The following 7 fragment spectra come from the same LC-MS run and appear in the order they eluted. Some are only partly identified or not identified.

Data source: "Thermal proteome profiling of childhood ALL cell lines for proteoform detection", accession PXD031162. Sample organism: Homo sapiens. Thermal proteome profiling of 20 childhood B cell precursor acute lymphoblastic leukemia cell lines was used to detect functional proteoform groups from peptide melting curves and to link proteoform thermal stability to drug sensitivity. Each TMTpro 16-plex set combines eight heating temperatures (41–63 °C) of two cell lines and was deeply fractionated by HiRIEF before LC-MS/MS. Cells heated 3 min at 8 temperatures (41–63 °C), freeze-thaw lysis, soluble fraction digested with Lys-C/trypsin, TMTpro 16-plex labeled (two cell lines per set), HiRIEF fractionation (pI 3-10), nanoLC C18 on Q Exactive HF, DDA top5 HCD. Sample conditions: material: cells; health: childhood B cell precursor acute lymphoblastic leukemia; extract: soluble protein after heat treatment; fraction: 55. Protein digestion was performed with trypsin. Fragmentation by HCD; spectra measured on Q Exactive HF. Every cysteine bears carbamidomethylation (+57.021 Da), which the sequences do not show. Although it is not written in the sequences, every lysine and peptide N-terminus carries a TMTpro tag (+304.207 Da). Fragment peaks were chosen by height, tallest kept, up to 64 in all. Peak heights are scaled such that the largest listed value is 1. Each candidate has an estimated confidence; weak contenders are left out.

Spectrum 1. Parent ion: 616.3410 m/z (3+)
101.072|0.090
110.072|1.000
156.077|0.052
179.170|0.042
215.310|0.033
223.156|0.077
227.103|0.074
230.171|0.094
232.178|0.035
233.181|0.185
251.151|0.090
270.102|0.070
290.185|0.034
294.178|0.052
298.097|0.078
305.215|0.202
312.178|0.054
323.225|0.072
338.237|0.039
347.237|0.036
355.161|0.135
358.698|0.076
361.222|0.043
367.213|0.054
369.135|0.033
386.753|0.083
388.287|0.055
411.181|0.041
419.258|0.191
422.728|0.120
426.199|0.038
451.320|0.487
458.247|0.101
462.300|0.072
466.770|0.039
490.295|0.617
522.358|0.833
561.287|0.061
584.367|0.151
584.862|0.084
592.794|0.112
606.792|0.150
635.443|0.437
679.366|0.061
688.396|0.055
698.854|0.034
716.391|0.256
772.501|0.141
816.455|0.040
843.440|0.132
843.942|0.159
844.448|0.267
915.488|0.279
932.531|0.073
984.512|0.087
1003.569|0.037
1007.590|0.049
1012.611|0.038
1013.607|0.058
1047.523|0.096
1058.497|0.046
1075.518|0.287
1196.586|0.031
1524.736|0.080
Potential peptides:
1. NAPEQACHLAK	high
Mods: only the fixed ones | Calculated monoisotopic mass: 1846.0016 Da | Error: -0.3 ppm | Explained intensity: 75% | Bonds covered: 9 of 10 | Taxon: Homo sapiens | Residues whose order the peaks leave open: P3-E4
Matched peaks:
- imm Q, 101.072
- imm H, 110.072
- int. HL-CO, 223.156
- int. PE, 227.103
- int. HL, 251.151
- int. CH-CO, 270.102
- int. CH, 298.097
- tag ion, 305.215
- int. PEQ, 355.161
- int. ACH, 369.135
- y(4)++, 386.753
- int. CHL, 411.181
- b(1)+, 419.258
- int. APEQ, 426.199
- y(1)+, 451.320
- a(2)+, 462.300
- y(5)++, 466.770
- b(2)+, 490.295
- y(2)+, 522.358
- b(8)++, 606.792
- y(3)+, 635.443
- y(9)++, 679.366
- a(4)+, 688.396
- b(10)++, 698.854
- b(4)+, 716.391
- y(4)+, 772.501
- a(5)+, 816.455
- b(5)+, 844.448
- b(6)+, 915.488
- y(5)+, 932.531
- y(6)+, 1003.569
- a(7)+, 1047.523
- b(7)-NH3+, 1058.497
- b(7)+, 1075.518

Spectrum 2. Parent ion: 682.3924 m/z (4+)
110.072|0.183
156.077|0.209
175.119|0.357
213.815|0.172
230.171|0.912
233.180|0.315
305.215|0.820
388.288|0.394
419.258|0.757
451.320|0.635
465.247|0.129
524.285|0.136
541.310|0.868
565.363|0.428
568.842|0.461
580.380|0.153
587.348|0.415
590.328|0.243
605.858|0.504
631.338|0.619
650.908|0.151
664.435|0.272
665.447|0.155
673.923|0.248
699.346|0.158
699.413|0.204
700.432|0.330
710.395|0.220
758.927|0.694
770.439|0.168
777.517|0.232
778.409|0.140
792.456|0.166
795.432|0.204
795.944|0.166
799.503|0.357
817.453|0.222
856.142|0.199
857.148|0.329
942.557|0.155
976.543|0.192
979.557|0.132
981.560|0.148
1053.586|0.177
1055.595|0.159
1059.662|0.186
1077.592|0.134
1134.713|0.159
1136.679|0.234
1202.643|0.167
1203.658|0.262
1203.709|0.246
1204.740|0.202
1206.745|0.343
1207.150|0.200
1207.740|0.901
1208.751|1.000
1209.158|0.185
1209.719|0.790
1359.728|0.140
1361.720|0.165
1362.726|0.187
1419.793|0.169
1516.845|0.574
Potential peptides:
1. NPDFKPPADYKPPATR	high
Mods: only the fixed ones | Calculated monoisotopic mass: 2725.5373 Da | Error: +1.2 ppm | Explained intensity: 35% | Bonds covered: 8 of 15 | Taxon: Homo sapiens | Residues whose order the peaks leave open: P2-D3, P7-D9, Y10-K11, P12-T15
Matched peaks:
- y(1)+, 175.119
- tag ion, 305.215
- b(1)+, 419.258
- y(5)-NH3+, 524.285
- y(5)+, 541.310
- y(7)++, 568.842
- b(5)++, 605.858
- b(3)+, 631.338
- y(13)+++, 699.413
- y(10)++, 710.395
- y(11)++, 758.927
- b(4)+, 778.409
- int. PDFK, 792.456
- b(9)++, 795.944
- int. PPADYK, 976.543
- y(7)+, 1136.679
- y(10)+, 1419.793
- y(11)+, 1516.845

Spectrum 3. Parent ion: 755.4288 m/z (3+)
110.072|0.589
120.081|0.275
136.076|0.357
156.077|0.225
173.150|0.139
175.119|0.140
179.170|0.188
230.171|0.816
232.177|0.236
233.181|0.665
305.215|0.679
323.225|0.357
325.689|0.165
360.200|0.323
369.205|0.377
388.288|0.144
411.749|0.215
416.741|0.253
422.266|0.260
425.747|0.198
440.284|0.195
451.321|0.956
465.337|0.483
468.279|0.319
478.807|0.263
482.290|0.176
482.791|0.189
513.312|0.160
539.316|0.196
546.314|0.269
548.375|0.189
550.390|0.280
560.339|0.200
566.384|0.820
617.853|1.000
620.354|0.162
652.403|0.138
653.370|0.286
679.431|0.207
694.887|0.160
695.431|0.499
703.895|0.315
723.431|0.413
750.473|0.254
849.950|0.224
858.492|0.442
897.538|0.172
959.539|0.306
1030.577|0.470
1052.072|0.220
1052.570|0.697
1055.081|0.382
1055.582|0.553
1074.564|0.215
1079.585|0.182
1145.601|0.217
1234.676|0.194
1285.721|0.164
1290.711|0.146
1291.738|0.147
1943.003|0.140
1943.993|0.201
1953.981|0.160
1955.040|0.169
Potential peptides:
1. HAHSILQFQ(deam)FAEVK	low
2. HAHSILQ(deam)FQFAEVK	very low
3. HAHSILQFQFAEVK with an M+1 precursor	very low
Taxon: Homo sapiens
Matched peaks, taking the likeliest candidate:
- imm H, 110.072
- imm F, 120.081
- tag ion, 305.215
- b(3)++, 325.689
- b(4)-H2O++, 360.200
- b(4)++, 369.205
- b(5)-H2O++, 416.741
- b(5)++, 425.747
- y(1)+, 451.321
- b(6)++, 482.290
- b(6)++ iso1, 482.791
- b(2)+, 513.312
- b(7)++, 546.314
- y(2)+, 550.390
- y(3)+, 679.431
- y(4)+, 750.473
- y(5)+, 897.538

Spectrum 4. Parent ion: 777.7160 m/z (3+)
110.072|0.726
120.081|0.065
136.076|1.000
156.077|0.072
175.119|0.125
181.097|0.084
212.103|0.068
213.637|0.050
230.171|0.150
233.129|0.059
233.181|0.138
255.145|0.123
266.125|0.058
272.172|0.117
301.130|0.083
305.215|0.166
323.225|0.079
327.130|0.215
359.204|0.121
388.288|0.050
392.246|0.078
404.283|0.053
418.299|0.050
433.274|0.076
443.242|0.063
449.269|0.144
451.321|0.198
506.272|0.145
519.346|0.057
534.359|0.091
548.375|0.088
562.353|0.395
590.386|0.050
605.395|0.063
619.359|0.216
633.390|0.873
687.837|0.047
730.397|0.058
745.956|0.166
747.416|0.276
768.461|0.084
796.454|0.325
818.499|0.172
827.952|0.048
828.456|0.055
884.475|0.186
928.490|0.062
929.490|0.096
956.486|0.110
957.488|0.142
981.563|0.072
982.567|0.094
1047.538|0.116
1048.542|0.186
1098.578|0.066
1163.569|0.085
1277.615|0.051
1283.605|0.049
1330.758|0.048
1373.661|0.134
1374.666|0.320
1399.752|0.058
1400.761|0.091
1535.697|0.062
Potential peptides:
1. SGLAYCPN(deam)DYHQLFSPR with an M+1 precursor	medium
2. SGLAYCPNDYHQLFSPR with an M+2 precursor	very low
Taxon: Homo sapiens
Matched peaks, taking the likeliest candidate:
- imm H, 110.072
- imm F, 120.081
- imm Y, 136.076
- y(1)+, 175.119
- y(2)-NH3+, 255.145
- int. HQ, 266.125
- y(2)+, 272.172
- int. YH, 301.130
- tag ion, 305.215
- y(3)+, 359.204
- b(1)+, 392.246
- b(2)+, 449.269
- y(4)+, 506.272
- a(3)+, 534.359
- b(3)+, 562.353
- a(4)+, 605.395
- y(5)+, 619.359
- b(4)+, 633.390
- y(6)-NH3+, 730.397
- y(6)+, 747.416
- a(5)+, 768.461
- b(5)+, 796.454
- y(7)+, 884.475
- a(6)+, 928.490
- a(6)+ iso1, 929.490
- b(6)+, 956.486
- b(6)+ iso1, 957.488
- y(8)+, 1047.538
- y(8)+ iso1, 1048.542

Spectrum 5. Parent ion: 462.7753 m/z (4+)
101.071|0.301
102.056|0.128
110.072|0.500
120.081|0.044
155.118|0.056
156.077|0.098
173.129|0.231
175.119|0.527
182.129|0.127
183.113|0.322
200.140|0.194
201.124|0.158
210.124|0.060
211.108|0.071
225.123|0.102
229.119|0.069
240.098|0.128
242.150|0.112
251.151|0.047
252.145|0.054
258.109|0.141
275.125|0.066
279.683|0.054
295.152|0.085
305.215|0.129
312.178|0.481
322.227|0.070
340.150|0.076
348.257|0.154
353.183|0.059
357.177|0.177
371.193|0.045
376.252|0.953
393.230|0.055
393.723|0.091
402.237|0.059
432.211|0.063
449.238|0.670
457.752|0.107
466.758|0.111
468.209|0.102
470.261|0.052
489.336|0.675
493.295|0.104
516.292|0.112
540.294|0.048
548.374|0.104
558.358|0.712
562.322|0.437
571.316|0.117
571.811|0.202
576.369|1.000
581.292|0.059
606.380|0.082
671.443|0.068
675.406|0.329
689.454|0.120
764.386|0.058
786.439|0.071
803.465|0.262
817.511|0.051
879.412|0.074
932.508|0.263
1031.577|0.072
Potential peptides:
1. ALSLQVEQLLHHR	high
Mods: only the fixed ones | Calculated monoisotopic mass: 1847.0702 Da | Error: +1.0 ppm | Explained intensity: 88% | Bonds covered: 12 of 12 | Taxon: Homo sapiens | Residues whose order the peaks leave open: none
Matched peaks:
- imm Q, 101.071
- imm E, 102.056
- imm H, 110.072
- int. LS-CO, 173.129
- y(1)+, 175.119
- int. LS-H2O, 183.113
- int. LS, 201.124
- int. VE-H2O, 211.108
- y(3)++, 225.123
- int. VE, 229.119
- int. EQ-H2O, 240.098
- int. LQ, 242.150
- int. LH, 251.151
- int. EQ, 258.109
- int. HH, 275.125
- y(2)-NH3+, 295.152
- tag ion, 305.215
- y(2)+, 312.178
- a(1)+, 348.257
- int. EQL-H2O, 353.183
- int. QVE, 357.177
- int. EQL, 371.193
- b(1)+, 376.252
- y(6)-NH3++, 393.723
- y(6)++, 402.237
- y(3)-NH3+, 432.211
- y(3)+, 449.238
- y(7)-H2O++, 457.752
- y(7)++, 466.758
- int. LQVE, 470.261
- b(2)+, 489.336
- y(8)++, 516.292
- a(3)+, 548.374
- b(3)-H2O+, 558.358
- y(4)+, 562.322
- y(9)-H2O++, 571.316
- y(9)-NH3++, 571.811
- b(3)+, 576.369
- b(4)-H2O+, 671.443
- y(5)+, 675.406
- b(4)+, 689.454
- y(6)-NH3+, 786.439
- y(6)+, 803.465
- b(5)+, 817.511
- y(7)+, 932.508
- y(8)+, 1031.577

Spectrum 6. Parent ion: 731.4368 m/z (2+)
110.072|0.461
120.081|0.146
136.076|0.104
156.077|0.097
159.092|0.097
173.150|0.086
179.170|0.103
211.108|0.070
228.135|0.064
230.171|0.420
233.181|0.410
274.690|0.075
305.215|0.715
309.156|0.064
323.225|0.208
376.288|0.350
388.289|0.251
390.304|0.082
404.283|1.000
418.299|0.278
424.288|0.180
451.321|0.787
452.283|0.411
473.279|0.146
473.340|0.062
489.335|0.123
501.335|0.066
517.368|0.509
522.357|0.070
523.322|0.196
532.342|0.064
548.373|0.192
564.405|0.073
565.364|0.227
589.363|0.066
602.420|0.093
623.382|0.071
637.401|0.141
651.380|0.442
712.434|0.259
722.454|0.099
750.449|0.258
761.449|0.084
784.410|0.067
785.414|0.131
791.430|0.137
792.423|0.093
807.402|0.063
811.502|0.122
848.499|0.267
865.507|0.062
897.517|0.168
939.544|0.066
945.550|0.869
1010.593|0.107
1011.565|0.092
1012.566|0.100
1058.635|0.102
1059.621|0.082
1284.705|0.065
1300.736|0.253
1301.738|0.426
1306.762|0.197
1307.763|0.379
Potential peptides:
1. FAQVFNK	fairly high
Mods: only the fixed ones | Calculated monoisotopic mass: 1460.8637 Da | Error: -3.2 ppm | Explained intensity: 32% | Bonds covered: 6 of 6 | Taxon: Homo sapiens | Residues whose order the peaks leave open: none
Matched peaks:
- imm F, 120.081
- tag ion, 305.215
- a(1)+, 424.288
- y(1)+, 451.321
- b(1)+, 452.283
- b(2)+, 523.322
- y(2)+, 565.364
- a(3)+, 623.382
- b(3)+, 651.380
- y(3)+, 712.434
- a(4)+, 722.454
- b(4)+, 750.449
- y(4)+, 811.502
- b(5)+, 897.517
- y(6)+, 1010.593
- b(6)+, 1011.565
- b(6)+ iso1, 1012.566

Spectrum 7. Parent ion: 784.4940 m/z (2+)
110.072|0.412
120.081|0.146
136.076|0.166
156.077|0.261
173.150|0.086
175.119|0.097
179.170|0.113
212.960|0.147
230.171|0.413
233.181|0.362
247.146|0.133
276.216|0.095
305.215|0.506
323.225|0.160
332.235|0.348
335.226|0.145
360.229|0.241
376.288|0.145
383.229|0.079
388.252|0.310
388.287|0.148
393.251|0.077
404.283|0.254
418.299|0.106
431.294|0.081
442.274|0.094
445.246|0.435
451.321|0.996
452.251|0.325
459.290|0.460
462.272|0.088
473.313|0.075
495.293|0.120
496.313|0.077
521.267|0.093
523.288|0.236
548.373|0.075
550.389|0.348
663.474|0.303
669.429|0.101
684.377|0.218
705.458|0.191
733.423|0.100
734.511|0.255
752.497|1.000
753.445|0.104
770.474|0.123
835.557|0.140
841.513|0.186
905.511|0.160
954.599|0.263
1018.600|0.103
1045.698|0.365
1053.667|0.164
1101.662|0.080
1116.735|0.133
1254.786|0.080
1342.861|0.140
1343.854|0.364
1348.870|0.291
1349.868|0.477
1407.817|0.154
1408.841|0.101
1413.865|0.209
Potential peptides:
1. M(ox)APLTALVK	high
Mods: oxidation on M1 | Calculated monoisotopic mass: 1566.9664 Da | Error: +4.5 ppm | Explained intensity: 46% | Bonds covered: 7 of 8 | Taxon: Homo sapiens | Residues whose order the peaks leave open: P3-L4
Matched peaks:
- tag ion, 305.215
- int. APLT, 383.229
- y(1)+, 451.321
- b(1)+, 452.251
- b(2)-CH4SO+, 459.290
- a(2)+, 495.293
- int. PLTAL, 496.313
- b(2)+, 523.288
- y(2)+, 550.389
- y(3)+, 663.474
- b(4)-CH4SO+, 669.429
- b(4)+, 733.423
- y(4)+, 734.511
- precursor-CH4SO++, 752.497
- b(5)-CH4SO+, 770.474
- y(5)+, 835.557
- b(6)-CH4SO+, 841.513
- b(6)+, 905.511
- b(7)-CH4SO+, 954.599
- b(7)+, 1018.600
- y(7)+, 1045.698
- b(8)-CH4SO+, 1053.667
- y(8)+, 1116.735